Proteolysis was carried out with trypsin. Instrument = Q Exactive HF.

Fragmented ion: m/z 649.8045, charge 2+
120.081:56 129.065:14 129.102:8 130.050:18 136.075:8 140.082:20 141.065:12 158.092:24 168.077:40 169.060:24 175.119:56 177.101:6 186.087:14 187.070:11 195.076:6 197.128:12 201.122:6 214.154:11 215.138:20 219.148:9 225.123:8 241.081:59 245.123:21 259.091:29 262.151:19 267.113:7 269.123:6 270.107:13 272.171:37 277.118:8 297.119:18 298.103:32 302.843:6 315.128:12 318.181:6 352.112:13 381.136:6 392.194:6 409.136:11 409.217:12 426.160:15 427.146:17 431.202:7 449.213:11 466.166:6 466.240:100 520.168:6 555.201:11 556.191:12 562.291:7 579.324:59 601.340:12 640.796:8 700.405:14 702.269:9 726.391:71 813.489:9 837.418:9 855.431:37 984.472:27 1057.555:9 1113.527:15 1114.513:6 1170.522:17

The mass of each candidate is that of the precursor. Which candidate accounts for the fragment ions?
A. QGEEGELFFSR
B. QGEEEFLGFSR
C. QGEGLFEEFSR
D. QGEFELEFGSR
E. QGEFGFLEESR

Pick B, QGEEEFLGFSR. A count of matched b and y ions gives 9 for A, 12 for B, 8 for C, 9 for D and 8 for E.

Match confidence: 0.99
Peak assignments:
175.119 → y1
262.151 → y2
409.217 → y3
466.240 → y4
579.324 → y5
726.391 → y6
855.431 → y7
984.472 → y8
1113.527 → y9
1170.522 → y10
186.087 → b2
315.128 → b3
245.123 → y2-NH3
392.194 → y3-NH3
449.213 → y4-NH3
562.291 → y5-NH3
837.418 → y7-H2O
168.077 → b2-H2O
169.060 → b2-NH3
297.119 → b3-H2O
298.103 → b3-NH3
426.160 → b4-H2O
427.146 → b4-NH3
555.201 → b5-H2O
556.191 → b5-NH3
702.269 → b6-H2O
158.092 → a2
640.796 → p-H2O++
187.070 → int. GE
241.081 → int. EE-H2O
259.091 → int. EE
277.118 → int. EF
318.181 → int. FLG
120.081 → Imm-F